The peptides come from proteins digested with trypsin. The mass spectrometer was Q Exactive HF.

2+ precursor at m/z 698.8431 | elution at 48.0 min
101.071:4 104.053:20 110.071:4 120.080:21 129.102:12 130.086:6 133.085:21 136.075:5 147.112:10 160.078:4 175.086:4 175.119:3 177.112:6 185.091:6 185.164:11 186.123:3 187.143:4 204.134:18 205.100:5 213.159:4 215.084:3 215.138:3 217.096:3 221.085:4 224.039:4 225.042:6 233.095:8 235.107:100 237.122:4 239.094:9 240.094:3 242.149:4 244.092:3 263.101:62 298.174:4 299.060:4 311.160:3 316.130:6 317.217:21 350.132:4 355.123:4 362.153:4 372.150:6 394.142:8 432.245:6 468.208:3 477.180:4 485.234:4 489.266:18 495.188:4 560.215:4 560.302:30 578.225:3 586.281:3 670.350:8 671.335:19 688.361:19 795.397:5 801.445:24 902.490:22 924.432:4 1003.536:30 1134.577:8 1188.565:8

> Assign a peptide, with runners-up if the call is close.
{"DFMTTLQAGDLGK": "99%"}

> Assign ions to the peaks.
235.107 -> a2, 263.101 -> b2, 1003.536 -> y10, 560.302 -> y6, 801.445 -> y8, 902.490 -> y9, 317.217 -> y3, 120.080 -> imm F, 104.053 -> imm M, 688.361 -> y7, 671.335 -> y7-NH3, 204.134 -> y2, 489.266 -> y5, 129.102 -> y1-H2O, 147.112 -> y1, 670.350 -> y7-H2O, 1134.577 -> y11, 233.095 -> int MT, 394.142 -> b3, 130.086 -> y1-NH3, 372.150 -> int QAGD, 432.245 -> y4, 205.100 -> int MT-CO, 242.149 -> int LQ, 477.180 -> b4-H2O, 495.188 -> b4, 187.143 -> int TL-CO, 101.071 -> imm Q, 244.092 -> int AGD, 215.084 -> int MT-H2O, 186.123 -> y2-H2O, 215.138 -> int TL, 578.225 -> b5-H2O